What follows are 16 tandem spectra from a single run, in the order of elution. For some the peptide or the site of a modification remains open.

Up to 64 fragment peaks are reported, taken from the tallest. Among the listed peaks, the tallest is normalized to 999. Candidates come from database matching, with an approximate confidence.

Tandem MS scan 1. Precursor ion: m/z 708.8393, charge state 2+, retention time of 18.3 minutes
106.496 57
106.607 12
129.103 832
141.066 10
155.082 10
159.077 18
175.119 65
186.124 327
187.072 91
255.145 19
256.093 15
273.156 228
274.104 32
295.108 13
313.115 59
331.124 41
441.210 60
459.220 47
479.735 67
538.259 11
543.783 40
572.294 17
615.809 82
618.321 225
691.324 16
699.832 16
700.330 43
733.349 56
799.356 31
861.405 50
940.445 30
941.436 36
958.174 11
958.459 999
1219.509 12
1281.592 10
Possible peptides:
- GESGKPGAN(+0.98)GLSGER: 99%
Precursor error: -0.0 ppm | Source protein: Collagen alpha-1(III) chain (COL3A1, P02461) | Organism: Homo sapiens
Peaks accounted for:
ion	m/z
y_1	175.119
y_6	618.321
y_7	733.349
y_9	861.405
y_10	958.459
y_10 2+	479.735
y_11 2+	543.783
y_12 2+	572.294
y_13 2+	615.809
b_2	187.072
b_3	274.104
b_4	331.124
b_5	459.220
b_9	799.356
y_10-H2O	940.445
y_10-NH3	941.436
b_3-H2O	256.093
b_4-H2O	313.115
b_5-H2O	441.210
b_6-H2O	538.259
a_2	159.077
precursor-H2O 2+	699.832
precursor-NH3 2+	700.330
internal PG	155.082
internal GK	186.124
internal SGK-H2O	255.145
internal SGK	273.156

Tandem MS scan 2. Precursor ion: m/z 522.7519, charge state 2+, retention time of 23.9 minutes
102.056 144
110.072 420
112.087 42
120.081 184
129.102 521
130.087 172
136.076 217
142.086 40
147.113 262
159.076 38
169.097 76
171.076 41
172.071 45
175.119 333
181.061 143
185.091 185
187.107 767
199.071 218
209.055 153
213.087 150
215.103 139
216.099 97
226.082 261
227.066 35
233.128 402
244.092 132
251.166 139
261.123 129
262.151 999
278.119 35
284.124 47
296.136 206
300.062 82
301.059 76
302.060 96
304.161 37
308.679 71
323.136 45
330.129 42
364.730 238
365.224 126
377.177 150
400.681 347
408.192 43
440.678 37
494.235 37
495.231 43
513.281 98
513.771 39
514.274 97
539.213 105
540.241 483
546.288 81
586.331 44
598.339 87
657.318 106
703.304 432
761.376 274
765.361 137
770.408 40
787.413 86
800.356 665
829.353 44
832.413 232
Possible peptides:
- DPASQEIER: 65%
- other: 35%
Peaks accounted for:
ion	m/z
y_1	175.119
y_2	304.161
y_4	546.288
y_6	761.376
y_7	832.413
b_2	213.087
b_3	284.124
y_5-NH3	657.318
a_2	185.091
imm E	102.056
imm R-NH3	112.087

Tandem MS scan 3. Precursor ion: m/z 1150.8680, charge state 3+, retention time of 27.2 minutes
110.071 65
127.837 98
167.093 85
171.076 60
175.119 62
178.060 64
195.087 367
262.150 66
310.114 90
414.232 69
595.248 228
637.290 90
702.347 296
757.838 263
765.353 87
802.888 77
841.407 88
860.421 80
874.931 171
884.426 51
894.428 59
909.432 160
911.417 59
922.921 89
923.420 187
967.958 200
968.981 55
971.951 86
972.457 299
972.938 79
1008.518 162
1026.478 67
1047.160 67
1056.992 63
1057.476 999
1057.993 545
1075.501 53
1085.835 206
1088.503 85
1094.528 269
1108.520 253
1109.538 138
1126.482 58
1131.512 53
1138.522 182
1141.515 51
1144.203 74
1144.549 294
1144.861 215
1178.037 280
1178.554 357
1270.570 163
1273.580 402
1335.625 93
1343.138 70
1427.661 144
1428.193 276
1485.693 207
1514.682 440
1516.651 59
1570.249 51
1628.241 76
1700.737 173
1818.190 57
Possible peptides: none found

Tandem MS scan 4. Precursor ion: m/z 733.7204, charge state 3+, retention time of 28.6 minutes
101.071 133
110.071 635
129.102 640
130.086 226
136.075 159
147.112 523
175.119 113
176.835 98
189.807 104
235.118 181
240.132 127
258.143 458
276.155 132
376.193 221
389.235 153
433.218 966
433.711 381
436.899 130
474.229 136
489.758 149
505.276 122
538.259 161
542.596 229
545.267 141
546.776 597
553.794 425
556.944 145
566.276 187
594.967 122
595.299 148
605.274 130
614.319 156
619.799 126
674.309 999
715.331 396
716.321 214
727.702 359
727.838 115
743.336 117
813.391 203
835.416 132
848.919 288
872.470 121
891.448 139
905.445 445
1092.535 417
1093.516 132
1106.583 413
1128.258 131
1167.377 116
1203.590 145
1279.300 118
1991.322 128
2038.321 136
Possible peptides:
- REISQHNINPHQGNAILEK selected as M+1: 99%
Source protein: Sodium/hydrogen exchanger 9 (SLC9A9, Q8IVB4) | Organism: Homo sapiens
Peaks accounted for:
ion	m/z
y_1	147.112
y_2	276.155
y_3	389.235
y_8	872.470
y_9 2+	505.276
y_10	1106.583
y_10 2+	553.794
b_5	614.319
b_6 2+	376.193
b_7 2+	433.218
b_8 2+	489.758
b_9	1092.535
b_9 2+	546.776
b_10 2+	595.299
b_14 2+	813.391
b_15 2+	848.919
b_16 2+	905.445
y_1-H2O	129.102
y_1-NH3	130.086
y_2-H2O	258.143
y_11-NH3	1203.590
y_16-H2O 2+	891.448
b_4-NH3 2+	235.118
b_9-NH3 2+	538.259
precursor-NH3 3+	727.702
internal PHQGNA	605.274
imm Q	101.071
imm H	110.071

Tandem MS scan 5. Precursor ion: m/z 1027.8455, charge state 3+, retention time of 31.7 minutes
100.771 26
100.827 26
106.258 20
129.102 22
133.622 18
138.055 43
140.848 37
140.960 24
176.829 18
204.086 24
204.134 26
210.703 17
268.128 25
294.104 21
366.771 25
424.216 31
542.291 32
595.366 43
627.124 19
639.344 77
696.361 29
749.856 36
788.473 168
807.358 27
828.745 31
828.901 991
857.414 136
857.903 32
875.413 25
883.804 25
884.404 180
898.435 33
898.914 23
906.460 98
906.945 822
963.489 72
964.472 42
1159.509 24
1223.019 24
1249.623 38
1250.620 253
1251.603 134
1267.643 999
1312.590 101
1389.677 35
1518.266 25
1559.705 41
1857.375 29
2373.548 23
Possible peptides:
- AQNITAPESEAIC(+57.02)WQLLSRC(+57.02)FRSWR selected as M+2: 55%
- other: 45%
Peaks accounted for:
ion	m/z
y_9	1267.643
b_7	696.361
y_9-H2O	1249.623
y_9-NH3	1250.620

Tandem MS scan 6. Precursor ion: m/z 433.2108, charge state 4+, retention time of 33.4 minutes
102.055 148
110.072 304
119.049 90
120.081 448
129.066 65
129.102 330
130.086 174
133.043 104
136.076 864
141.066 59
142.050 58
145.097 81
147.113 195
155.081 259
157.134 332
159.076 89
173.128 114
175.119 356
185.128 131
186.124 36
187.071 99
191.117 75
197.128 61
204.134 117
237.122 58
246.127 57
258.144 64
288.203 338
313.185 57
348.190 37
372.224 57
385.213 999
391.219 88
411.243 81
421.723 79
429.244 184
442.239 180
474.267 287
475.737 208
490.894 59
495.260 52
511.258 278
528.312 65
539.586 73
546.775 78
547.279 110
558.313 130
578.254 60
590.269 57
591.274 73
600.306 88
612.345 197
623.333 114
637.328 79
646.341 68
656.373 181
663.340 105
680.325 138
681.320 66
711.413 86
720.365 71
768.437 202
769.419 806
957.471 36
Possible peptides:
- LAGEC(+57.02)GGKN(+0.98)FHFVHR: 95%
Precursor error: -0.8 ppm | Source protein: Delta-1-pyrroline-5-carboxylate dehydrogenase, mitochondrial (ALDH4A1, P30038) | Organism: Homo sapiens
Peaks accounted for:
ion	m/z
y_1	175.119
y_3	411.243
y_4	558.313
y_5 2+	348.190
y_6 2+	421.723
y_7	957.471
y_10 2+	600.306
y_11 2+	680.325
y_14 3+	539.586
b_2	185.128
b_11-NH3 2+	578.254
a_2	157.134
imm E	102.055
imm H	110.072
imm F	120.081
imm C(cam)	133.043

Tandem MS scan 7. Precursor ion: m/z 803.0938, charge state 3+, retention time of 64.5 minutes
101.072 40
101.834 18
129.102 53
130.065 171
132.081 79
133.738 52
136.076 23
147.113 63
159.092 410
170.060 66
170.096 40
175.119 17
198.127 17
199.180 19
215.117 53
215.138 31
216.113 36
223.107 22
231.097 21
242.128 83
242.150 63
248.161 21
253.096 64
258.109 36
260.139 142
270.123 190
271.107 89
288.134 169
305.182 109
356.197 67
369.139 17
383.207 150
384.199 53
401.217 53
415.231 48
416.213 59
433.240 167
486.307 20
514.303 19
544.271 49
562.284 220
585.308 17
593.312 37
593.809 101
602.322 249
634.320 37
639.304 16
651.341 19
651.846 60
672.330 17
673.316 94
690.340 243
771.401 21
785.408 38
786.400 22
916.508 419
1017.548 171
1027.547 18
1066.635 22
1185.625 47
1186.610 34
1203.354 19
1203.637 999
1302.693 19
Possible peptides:
- ERDALSLELYRNTITNEELK: 25%
- other: 75%
Peaks accounted for:
ion	m/z
y_1	147.113
b_5	585.308
b_6	672.330
b_7	785.408
b_9	1027.547
y_1-H2O	129.102
b_7-H2O 2+	384.199
imm Y	136.076

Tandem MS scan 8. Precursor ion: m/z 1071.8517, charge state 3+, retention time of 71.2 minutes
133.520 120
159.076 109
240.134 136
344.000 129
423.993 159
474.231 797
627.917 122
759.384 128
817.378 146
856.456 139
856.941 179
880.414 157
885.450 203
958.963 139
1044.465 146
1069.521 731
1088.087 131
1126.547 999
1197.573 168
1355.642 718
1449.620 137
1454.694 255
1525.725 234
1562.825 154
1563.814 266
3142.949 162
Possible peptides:
- GPSGPP(+15.99)GPDGNKGEP(+15.99)GVVGAVGTAGPSGPSGLP(+15.99)GER: 30%
- other: 70%
Peaks accounted for:
ion	m/z
y_4	474.231
y_9	885.450
y_11	1069.521
y_12	1126.547
y_13	1197.573
y_15	1355.642
y_16	1454.694
b_20 2+	880.414
internal GT	159.076

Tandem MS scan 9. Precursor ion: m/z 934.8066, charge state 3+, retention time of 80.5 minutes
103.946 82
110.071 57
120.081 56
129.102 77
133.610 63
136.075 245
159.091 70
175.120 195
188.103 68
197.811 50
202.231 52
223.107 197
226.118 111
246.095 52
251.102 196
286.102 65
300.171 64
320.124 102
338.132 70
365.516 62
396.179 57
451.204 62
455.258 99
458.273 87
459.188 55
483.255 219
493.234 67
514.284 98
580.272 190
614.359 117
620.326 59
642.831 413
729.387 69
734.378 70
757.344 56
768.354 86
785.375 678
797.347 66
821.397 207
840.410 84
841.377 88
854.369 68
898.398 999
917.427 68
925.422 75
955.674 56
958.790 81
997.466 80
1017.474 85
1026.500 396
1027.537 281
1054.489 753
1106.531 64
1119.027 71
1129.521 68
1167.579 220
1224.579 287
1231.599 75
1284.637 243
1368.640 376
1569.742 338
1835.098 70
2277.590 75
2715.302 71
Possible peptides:
- GLLGPQGQP(+15.99)GAAGIP(+15.99)GDP(+15.99)GSP(+15.99)GKDGVP(+15.99)GIR: 35%
- other: 65%
Peaks accounted for:
ion	m/z
y_1	175.120
y_4	458.273
y_6	614.359
y_7	729.387
y_10	1027.537
y_10 2+	514.284
y_13	1284.637
y_13 2+	642.831
y_16	1569.742
y_16 2+	785.375
y_22 2+	1026.500
y_24 2+	1119.027
y_26 2+	1231.599
y_27 3+	840.410
b_8-NH3	734.378
internal P(+15.99)GD	286.102
internal P(+15.99)GAAGI	483.255

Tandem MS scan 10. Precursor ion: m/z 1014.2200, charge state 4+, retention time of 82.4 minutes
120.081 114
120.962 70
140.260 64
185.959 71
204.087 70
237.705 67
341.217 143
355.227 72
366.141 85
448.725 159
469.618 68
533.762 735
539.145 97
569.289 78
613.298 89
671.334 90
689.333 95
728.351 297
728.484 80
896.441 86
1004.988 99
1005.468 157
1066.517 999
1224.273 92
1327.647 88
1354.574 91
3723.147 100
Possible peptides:
- GVRYIDGGFTGMQPC(+57.02)AFWTDAITISTFSGQQDIC(+57.02)PR selected as M+1: 30%
- GVRYIDGGFTGMQ(+0.98)PC(+57.02)AFWTDAITISTFSGQQDIC(+57.02)PR: 15%
- GVRYIDGGFTGMQPC(+57.02)AFWTDAITISTFSGQ(+0.98)QDIC(+57.02)PR: 5%
- GVRYIDGGFTGMQPC(+57.02)AFWTDAITISTFSGQQ(+0.98)DIC(+57.02)PR: 5%
- other: 45%
A deamidated peptide is hard to tell from a heavier isotope of the unmodified one.
Peaks accounted for under the best match:
ion	m/z
y_18 2+	1005.468
b_10	1066.517
b_10 2+	533.762
imm F	120.081

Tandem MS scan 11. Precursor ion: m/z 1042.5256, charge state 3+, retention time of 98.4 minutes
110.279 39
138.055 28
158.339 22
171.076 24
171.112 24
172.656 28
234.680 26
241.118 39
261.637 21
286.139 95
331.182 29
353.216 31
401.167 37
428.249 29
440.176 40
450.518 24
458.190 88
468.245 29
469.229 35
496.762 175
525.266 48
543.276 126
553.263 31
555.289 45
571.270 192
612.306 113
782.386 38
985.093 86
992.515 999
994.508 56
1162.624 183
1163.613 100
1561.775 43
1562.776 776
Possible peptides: not identified

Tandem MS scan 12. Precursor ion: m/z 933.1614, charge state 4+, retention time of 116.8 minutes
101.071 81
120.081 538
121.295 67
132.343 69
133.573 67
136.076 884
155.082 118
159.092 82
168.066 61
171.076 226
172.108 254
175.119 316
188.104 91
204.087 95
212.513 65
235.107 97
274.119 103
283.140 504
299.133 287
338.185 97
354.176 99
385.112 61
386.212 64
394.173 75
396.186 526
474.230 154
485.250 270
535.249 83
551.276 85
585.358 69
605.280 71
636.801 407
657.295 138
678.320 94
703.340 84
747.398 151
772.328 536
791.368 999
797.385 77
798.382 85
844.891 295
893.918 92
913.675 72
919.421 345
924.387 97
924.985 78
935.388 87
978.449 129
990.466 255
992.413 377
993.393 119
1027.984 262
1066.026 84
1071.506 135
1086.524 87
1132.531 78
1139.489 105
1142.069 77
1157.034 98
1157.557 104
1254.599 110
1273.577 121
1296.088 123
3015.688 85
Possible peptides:
- GPQGHQGP(+15.99)AGPPGPPGP(+15.99)P(+15.99)GPP(+15.99)GVSGGGYDFGYDGDFYR: 10%
- GPQGHQGPAGPP(+15.99)GPPGP(+15.99)P(+15.99)GP(+15.99)PGVSGGGYDFGYDGDFYR: 10%
- GPQGHQGPAGPPGPP(+15.99)GP(+15.99)P(+15.99)GP(+15.99)PGVSGGGYDFGYDGDFYR: 10%
- other: 70%
The fragments leave the site open.
Peaks accounted for under the best match:
ion	m/z
y_1	175.119
y_2	338.185
y_3	485.250
y_5	657.295
y_6	772.328
y_7	935.388
y_8	992.413
y_9	1139.489
b_2	155.082
b_3	283.140
b_6	605.280
b_16 2+	703.340
b_19 2+	844.891
b_22 2+	978.449
b_23 2+	1027.984
b_24 2+	1071.506
b_27 2+	1157.034
b_29 2+	1296.088
internal GP(+15.99)	171.076
internal QGP(+15.99)	299.133
internal PPGP(+15.99)P(+15.99)G	535.249
imm Q	101.071
imm F	120.081
imm Y	136.076

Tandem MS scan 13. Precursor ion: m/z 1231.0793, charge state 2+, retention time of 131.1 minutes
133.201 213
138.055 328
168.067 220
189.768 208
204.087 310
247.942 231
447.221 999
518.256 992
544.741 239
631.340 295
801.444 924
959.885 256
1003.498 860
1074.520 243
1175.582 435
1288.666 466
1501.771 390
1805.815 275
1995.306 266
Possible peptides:
- ELLEAVDARYQRDYEEM(+15.99)ASR selected as M+1: 50%
- other: 50%
Peaks accounted for:
ion	m/z
y_14	1805.815
b_11	1288.666

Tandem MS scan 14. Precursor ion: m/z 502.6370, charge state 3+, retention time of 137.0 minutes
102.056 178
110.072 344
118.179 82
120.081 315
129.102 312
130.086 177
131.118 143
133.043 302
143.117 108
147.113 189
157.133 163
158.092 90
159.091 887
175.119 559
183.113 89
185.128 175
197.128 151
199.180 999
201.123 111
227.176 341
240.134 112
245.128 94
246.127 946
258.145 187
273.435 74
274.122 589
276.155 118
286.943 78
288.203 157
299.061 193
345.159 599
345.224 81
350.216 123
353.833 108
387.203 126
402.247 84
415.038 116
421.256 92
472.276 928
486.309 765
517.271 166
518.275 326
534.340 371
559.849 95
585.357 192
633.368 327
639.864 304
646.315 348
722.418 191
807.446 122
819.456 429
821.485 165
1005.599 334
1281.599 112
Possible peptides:
- ILC(+57.02)LALVHLPVEK selected as M+1: 99%
Source protein: Leucine-rich repeat serine/threonine-protein kinase 2 (LRRK2, Q5S007) | Organism: Homo sapiens
Peaks accounted for:
ion	m/z
y_1	147.113
y_2	276.155
y_4	472.276
y_5	585.357
y_6	722.418
y_7	821.485
y_9	1005.599
y_10 2+	559.849
y_11 2+	639.864
b_2	227.176
b_3	387.203
y_1-H2O	129.102
y_1-NH3	130.086
y_2-H2O	258.145
a_2	199.180
internal C(+57.02)LA	345.159
internal LVH	350.216
internal ALVH	421.256
imm E	102.056
imm H	110.072
imm C(cam)	133.043

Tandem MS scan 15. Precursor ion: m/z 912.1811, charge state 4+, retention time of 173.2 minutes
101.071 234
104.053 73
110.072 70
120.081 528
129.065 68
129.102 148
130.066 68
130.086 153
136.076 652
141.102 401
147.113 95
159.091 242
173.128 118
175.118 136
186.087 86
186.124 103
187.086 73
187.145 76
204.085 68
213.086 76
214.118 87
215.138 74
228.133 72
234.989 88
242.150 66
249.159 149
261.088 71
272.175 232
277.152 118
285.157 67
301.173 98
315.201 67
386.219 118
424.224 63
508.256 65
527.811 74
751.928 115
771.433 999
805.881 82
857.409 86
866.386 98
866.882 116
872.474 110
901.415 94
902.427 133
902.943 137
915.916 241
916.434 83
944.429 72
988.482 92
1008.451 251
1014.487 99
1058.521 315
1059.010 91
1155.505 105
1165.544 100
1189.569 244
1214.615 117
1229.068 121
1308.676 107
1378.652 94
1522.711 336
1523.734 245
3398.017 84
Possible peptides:
- KNHEEEMKEFSN(+0.98)QVVGQVNVEMDATPGIDLTR: 70%
- KNHEEEMKEFSNQ(+0.98)VVGQVNVEMDATPGIDLTR: 10%
- other: 20%
The fragments leave the site open.
Peaks accounted for under the best match:
ion	m/z
y_1	175.118
y_7	771.433
y_7 2+	386.219
y_8	872.474
b_9	1155.505
b_14 2+	866.386
b_15 2+	915.916
b_16 2+	944.429
b_17 2+	1008.451
b_21 2+	1229.068
y_3-H2O 2+	186.124
internal VGQ	285.157
imm Q	101.071
imm M	104.053
imm H	110.072
imm F	120.081
b_14 2+ isotope	866.882

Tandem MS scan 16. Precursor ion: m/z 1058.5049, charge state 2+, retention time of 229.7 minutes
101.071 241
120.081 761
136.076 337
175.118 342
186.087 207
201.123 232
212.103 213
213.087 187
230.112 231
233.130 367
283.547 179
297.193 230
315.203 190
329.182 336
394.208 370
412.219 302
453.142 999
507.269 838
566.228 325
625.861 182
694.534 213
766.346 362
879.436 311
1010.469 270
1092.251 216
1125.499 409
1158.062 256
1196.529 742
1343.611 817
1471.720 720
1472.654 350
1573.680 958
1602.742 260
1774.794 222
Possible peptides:
- AGTLSITEFADMLSGN(+0.98)AGGFR: 98%
Precursor error: +0.5 ppm | Source protein: Plectin (PLEC, Q15149) | Organism: Homo sapiens
Peaks accounted for:
ion	m/z
y_1	175.118
y_5	507.269
y_8	766.346
y_9	879.436
y_10	1010.469
y_11	1125.499
y_12	1196.529
y_13	1343.611
y_14	1472.654
y_15	1573.680
b_3	230.112
b_3-H2O	212.103
b_5-H2O	412.219
a_2	101.071
internal AGG	186.087
internal LS	201.123
imm F	120.081

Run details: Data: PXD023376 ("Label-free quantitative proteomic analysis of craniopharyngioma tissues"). Sampled organism(s): Homo sapiens. Frozen tumor tissue digested with trypsin; label-free nanoLC-MS/MS on Ultimate 3000 RSLC with EASY-Spray C18 50 cm column coupled to Q Exactive Plus, data-dependent top-15 HCD acquisition. Recorded for this sample: material: tumor tissue; clinical group: papillary craniopharyngioma. Peptides were produced with trypsin as the protease. MS/MS on Q Exactive Plus, fragmentation by HCD.